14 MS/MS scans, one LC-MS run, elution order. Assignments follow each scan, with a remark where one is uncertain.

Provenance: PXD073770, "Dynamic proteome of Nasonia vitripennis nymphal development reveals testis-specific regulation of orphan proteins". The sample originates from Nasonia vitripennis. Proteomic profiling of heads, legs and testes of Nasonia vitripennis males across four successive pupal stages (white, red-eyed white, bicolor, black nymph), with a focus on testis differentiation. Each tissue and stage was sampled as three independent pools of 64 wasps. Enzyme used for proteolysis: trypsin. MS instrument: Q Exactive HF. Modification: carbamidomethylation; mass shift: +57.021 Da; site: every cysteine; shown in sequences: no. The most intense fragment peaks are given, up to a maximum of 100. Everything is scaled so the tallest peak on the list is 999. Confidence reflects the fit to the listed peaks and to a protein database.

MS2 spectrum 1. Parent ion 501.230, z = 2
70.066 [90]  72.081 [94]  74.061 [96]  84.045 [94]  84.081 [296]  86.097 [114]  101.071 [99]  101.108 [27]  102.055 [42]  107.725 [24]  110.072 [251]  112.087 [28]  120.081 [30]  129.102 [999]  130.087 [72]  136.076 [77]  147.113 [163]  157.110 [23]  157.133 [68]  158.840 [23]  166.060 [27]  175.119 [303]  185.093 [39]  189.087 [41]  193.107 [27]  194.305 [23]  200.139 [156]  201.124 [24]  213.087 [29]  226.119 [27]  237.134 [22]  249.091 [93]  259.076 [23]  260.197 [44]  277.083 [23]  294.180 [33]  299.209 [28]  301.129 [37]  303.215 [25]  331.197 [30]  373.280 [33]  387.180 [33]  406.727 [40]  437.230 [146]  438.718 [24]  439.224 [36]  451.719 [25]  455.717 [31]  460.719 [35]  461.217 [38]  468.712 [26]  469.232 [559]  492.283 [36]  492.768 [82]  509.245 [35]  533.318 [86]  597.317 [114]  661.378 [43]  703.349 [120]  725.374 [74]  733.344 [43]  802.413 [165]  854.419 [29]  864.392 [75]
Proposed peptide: M[Oxidation]EQFM[Oxidation]KR (probable, 85%); or anything else (outside chance, 15%)
Source protein: Troponin T (A0A7M7Q874)
Location: 340-346
Fragment matches: 84.045 imm(E-H2O), 84.081 imm(K-NH3), 101.071 imm(Q), 101.108 imm(K), 102.055 imm(E), 112.087 imm(R-NH3), 120.081 imm(F), 157.110 y1-H2O, 175.119 y1, 213.087 b2-CH4SO, 249.091 a2, 259.076 b2-H2O, 277.083 b2, 303.215 y2, 469.232 parent-CH4SO^2, 533.318 y4-CH4SO, 597.317 y4, 661.378 y5-CH4SO, 725.374 y5, 854.419 y6

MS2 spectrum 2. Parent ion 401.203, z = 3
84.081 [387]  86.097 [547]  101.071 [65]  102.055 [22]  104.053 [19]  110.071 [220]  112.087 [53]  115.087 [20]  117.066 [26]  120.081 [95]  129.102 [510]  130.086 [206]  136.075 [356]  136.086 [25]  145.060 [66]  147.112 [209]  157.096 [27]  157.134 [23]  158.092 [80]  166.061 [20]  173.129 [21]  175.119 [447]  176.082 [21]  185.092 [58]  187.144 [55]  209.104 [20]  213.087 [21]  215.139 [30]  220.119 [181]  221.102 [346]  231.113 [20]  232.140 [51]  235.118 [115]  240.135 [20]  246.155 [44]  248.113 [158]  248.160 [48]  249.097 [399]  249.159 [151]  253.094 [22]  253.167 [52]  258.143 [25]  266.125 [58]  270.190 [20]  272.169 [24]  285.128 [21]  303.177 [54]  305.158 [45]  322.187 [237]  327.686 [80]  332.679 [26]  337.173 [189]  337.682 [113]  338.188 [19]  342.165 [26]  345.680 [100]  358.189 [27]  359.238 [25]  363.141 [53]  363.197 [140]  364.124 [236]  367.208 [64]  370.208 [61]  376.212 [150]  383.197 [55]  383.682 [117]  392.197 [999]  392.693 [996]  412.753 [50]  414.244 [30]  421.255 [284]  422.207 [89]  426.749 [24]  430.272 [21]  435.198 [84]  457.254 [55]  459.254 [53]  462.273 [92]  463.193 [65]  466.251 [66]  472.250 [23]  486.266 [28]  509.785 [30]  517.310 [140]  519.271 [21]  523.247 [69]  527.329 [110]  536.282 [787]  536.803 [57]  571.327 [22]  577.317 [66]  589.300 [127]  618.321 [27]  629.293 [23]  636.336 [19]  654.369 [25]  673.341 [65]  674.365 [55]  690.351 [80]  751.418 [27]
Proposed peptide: unknown

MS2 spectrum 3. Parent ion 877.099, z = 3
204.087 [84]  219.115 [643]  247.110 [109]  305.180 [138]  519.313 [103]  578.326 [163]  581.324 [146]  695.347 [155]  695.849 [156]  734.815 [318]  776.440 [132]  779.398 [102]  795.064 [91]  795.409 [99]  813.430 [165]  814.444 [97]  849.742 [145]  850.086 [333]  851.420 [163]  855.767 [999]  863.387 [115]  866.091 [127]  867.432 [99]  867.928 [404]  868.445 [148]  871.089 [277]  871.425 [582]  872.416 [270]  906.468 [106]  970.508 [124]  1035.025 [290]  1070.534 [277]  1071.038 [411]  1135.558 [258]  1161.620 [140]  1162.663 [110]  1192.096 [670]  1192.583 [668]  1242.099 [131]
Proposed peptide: no reliable match

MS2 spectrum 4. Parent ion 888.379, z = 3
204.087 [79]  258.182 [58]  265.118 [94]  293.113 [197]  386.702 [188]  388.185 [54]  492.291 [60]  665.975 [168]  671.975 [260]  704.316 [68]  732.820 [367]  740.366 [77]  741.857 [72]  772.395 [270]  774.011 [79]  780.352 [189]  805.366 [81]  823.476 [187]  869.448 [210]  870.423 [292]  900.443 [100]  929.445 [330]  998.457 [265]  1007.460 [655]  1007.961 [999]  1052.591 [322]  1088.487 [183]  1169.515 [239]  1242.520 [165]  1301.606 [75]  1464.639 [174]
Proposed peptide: none found

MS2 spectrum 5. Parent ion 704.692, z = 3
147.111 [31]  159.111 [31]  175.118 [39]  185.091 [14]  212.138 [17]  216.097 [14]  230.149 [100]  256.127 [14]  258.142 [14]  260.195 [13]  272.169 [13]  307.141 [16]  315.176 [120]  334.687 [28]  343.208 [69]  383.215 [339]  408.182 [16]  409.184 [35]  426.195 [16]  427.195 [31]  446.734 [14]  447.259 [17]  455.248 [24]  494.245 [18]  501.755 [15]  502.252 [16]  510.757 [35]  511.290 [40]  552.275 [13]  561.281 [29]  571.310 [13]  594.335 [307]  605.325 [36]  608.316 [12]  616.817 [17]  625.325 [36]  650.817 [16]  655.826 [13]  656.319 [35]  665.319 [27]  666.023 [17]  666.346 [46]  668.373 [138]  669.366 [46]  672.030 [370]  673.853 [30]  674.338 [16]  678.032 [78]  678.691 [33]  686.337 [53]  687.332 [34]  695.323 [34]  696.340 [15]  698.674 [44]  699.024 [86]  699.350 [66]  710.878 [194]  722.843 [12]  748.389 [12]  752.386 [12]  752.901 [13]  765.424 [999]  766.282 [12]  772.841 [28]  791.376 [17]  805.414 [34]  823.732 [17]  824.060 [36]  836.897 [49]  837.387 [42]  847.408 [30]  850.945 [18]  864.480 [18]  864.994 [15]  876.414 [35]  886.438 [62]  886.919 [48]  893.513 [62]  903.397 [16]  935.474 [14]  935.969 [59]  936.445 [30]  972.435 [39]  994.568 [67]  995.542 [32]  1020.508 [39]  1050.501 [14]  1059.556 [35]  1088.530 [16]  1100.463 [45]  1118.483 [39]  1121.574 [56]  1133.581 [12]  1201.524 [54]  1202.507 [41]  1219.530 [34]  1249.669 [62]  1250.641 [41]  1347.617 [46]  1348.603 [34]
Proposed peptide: unidentified

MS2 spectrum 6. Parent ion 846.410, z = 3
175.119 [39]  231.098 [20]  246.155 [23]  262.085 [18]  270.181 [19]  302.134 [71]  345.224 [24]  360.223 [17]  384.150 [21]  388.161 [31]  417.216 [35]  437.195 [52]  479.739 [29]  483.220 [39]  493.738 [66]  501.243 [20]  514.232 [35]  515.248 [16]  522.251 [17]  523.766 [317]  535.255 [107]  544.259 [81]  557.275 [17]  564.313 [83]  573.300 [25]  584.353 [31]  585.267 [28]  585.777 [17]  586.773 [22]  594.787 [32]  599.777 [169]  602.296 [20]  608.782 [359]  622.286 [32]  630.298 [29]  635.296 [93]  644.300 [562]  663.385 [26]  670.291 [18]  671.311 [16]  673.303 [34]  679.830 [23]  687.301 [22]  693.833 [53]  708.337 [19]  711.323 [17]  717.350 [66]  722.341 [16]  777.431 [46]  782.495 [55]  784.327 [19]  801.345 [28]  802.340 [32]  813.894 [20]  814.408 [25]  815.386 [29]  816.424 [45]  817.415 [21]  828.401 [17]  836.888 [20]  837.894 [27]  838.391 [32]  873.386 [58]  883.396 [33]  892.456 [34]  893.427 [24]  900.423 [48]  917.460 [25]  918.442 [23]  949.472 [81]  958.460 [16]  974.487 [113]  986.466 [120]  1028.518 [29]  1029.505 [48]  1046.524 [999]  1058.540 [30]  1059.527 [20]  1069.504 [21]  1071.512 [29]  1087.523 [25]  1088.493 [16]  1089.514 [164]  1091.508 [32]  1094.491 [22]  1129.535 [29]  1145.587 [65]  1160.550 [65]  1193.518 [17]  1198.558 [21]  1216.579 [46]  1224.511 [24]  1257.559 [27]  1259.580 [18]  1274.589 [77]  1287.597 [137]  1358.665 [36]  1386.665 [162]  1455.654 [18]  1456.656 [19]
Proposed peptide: no reliable match
Several fragments fit a peptide of similar m/z: VGIM[Oxidation]NADGTVNEEVAR, 2+, precursor 845.91. Ions: 175.119 y1, 246.155 y2, 270.181 b3, 345.224 y3, 417.216 b4, 602.296 b6, 717.350 y6, 816.424 y7, 974.487 y9, 1089.514 y10, 1160.550 y11, 1274.589 y12

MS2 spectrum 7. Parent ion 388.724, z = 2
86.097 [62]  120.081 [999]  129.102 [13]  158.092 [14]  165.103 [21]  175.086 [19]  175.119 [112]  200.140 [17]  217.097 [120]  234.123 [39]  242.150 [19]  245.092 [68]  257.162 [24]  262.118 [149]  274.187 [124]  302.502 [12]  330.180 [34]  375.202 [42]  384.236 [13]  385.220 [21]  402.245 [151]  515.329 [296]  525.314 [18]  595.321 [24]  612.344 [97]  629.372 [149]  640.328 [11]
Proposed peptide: unknown

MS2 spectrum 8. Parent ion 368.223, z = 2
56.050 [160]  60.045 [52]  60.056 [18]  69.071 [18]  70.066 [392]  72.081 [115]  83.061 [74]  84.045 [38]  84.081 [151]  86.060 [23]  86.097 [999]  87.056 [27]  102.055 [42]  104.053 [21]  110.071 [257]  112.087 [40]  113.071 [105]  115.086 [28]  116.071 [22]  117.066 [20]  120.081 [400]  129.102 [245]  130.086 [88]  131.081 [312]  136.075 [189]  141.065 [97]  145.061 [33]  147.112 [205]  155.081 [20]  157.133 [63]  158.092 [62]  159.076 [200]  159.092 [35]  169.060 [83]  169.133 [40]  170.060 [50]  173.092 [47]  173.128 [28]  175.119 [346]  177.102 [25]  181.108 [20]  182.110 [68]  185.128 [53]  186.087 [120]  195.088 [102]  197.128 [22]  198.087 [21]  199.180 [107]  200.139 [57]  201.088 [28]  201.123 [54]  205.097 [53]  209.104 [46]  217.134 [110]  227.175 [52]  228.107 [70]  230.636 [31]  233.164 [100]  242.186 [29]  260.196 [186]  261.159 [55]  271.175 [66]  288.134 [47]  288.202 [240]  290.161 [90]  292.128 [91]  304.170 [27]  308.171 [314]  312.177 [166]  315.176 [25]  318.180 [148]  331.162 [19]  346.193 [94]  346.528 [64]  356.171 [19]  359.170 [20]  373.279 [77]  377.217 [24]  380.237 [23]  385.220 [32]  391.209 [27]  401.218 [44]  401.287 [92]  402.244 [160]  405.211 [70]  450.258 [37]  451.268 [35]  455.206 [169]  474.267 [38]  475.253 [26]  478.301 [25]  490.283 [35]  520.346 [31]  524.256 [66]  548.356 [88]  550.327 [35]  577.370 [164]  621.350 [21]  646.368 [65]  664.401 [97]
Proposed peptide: ASGFLLK (probable, 90%)
Fragment matches: 60.045 imm(S), 84.081 imm(K-NH3), 86.097 imm(L/I), 120.081 imm(F), 129.102 y1-H2O, 130.086 y1-NH3, 131.081 a2, 141.065 b2-H2O, 147.112 y1, 159.076 b2, 198.087 b3-H2O, 242.186 y2-H2O, 260.196 y2, 292.128 internal SGF, 318.180 internal GFL, 373.279 y3, 405.211 internal SGFL, 520.346 y4, 577.370 y5, 664.401 y6

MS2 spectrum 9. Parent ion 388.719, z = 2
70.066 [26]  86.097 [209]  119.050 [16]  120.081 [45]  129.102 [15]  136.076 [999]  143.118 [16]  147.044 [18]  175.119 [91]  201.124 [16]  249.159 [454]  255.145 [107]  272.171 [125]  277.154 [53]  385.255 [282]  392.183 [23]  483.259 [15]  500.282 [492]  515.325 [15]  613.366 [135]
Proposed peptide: KSTTSPR (uncertain, 45%); or anything else (uncertain, 55%)
Fragment matches: 70.066 imm(P), 175.119 y1, 255.145 y2-NH3, 272.171 y2

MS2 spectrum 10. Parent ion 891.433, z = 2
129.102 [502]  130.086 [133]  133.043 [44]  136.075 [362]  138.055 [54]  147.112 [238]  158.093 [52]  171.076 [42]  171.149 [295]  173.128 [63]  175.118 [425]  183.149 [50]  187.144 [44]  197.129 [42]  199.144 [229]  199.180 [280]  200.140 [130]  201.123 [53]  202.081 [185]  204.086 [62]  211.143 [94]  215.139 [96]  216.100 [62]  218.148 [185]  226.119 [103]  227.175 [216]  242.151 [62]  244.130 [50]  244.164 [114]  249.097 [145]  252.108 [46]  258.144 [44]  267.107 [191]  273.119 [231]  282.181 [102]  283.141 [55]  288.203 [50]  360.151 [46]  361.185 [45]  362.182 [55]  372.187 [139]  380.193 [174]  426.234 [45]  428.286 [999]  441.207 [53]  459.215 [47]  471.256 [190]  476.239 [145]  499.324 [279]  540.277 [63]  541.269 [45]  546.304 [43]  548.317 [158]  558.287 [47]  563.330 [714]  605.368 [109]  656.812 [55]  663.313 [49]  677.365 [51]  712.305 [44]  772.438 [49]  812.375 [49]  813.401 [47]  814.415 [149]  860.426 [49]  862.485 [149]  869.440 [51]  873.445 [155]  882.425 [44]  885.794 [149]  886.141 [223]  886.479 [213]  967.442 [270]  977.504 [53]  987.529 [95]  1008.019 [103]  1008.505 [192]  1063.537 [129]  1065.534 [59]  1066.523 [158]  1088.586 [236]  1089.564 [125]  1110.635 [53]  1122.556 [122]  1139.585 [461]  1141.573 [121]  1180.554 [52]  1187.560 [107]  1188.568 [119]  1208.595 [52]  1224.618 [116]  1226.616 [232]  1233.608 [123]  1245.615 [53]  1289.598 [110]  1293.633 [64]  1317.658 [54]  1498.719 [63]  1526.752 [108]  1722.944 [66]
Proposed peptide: no reliable match

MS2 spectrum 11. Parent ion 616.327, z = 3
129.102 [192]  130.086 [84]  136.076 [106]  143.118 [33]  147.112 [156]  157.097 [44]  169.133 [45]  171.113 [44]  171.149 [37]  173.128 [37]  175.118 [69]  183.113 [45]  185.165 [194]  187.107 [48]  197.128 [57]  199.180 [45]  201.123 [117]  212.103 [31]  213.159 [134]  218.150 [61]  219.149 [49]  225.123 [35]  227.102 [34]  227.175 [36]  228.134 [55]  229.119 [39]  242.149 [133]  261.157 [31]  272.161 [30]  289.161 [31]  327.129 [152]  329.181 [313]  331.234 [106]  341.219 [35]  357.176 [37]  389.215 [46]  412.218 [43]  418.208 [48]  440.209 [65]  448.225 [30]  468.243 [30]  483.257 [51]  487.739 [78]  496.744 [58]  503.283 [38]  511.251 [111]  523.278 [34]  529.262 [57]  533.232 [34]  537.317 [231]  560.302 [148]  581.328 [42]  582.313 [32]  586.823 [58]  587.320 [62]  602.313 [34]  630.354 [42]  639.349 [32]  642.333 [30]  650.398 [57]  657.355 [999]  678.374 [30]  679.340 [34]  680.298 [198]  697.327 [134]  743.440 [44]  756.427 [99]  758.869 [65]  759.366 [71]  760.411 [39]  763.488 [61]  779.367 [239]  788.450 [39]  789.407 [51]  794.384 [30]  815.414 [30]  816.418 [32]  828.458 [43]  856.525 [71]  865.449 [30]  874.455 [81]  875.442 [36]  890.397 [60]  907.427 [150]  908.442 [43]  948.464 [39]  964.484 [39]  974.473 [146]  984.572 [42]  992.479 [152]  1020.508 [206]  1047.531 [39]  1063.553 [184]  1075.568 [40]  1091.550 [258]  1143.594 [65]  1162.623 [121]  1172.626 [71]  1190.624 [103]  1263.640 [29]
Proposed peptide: AAVAALCVVPSSAM[Oxidation]ISQR (uncertain, 50%); or KRYVATEFTGESFLAK (outside chance, 5%); or anything else (uncertain, 45%)
The evidence is split between these peptides.
Fragment matches for the leading candidate: 175.118 y1, 242.149 b3, 487.739 y9-H2O^2, 496.744 y9^2, 974.473 y9-H2O, 992.479 y9, 1091.550 y10, 1190.624 y11
Likely interfering peptide: AGPELLIPAPPR, 2+, precursor 615.86. Ions: 468.243 b5, 537.317 y5, 581.328 b6, 650.398 y6

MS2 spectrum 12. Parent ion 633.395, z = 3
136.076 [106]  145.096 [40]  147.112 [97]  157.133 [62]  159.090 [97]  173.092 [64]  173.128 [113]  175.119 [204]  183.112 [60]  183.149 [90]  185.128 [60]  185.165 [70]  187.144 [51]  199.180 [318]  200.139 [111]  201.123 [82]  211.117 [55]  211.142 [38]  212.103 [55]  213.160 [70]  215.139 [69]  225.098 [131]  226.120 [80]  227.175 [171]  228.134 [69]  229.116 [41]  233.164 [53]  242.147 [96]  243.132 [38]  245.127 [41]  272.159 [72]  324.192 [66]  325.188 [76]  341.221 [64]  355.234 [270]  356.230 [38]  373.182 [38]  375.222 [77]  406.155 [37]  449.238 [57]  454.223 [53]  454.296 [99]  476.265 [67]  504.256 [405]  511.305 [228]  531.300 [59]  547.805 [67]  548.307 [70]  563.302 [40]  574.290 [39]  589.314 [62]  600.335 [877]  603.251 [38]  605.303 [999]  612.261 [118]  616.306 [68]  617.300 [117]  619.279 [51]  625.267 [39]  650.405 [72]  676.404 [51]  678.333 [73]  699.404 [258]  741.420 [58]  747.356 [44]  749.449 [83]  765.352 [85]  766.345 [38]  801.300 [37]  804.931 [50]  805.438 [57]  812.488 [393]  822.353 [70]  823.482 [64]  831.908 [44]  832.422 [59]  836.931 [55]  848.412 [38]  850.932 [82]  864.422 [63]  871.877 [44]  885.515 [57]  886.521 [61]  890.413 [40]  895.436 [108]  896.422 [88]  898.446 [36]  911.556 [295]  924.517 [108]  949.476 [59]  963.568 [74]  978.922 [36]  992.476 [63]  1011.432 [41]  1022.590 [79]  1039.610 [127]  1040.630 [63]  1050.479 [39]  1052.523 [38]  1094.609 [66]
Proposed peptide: unassigned

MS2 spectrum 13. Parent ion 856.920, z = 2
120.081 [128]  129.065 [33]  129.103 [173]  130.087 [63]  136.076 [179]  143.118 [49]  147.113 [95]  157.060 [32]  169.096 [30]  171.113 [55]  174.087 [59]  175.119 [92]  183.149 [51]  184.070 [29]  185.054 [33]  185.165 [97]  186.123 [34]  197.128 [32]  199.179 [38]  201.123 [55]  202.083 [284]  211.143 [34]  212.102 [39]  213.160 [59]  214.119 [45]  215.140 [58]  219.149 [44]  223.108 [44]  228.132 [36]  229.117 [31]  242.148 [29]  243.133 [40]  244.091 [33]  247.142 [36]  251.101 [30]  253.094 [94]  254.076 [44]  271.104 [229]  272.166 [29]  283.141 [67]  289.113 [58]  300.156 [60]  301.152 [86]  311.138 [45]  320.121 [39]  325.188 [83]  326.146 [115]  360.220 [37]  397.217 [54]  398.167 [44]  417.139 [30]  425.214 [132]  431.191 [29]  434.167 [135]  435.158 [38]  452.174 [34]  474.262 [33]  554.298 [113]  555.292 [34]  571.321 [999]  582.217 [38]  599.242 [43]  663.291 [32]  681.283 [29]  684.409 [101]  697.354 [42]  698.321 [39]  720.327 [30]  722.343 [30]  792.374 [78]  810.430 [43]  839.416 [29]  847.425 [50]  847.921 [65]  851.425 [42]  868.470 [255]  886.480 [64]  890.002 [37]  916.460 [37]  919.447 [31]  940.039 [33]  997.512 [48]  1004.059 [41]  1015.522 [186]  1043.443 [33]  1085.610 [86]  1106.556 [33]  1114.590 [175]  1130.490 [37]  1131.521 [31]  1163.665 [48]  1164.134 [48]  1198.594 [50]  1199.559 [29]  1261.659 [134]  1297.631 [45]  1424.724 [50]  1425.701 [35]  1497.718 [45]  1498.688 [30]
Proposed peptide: none found

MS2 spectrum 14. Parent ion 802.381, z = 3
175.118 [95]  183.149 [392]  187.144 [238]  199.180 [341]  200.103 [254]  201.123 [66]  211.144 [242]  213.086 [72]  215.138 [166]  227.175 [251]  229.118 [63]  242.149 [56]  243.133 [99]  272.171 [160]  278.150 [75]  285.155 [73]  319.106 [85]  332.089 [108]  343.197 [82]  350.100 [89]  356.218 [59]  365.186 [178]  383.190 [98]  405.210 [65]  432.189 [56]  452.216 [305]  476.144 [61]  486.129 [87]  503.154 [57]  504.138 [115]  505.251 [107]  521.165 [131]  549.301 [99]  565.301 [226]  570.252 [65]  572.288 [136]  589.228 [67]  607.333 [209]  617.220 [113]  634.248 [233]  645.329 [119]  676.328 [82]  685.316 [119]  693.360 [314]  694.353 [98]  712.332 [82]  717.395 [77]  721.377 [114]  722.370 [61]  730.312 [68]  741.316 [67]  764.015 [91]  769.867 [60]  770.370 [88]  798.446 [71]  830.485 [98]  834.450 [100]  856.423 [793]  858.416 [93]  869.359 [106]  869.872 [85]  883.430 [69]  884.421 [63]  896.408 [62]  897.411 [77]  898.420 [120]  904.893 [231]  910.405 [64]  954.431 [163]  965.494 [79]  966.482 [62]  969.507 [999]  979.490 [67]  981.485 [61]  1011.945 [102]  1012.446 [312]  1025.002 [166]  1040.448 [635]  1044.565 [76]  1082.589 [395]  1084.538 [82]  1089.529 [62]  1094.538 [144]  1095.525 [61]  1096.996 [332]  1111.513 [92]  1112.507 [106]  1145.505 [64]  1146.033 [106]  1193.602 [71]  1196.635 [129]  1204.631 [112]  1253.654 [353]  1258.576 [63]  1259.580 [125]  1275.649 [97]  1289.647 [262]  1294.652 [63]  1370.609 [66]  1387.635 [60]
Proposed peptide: none found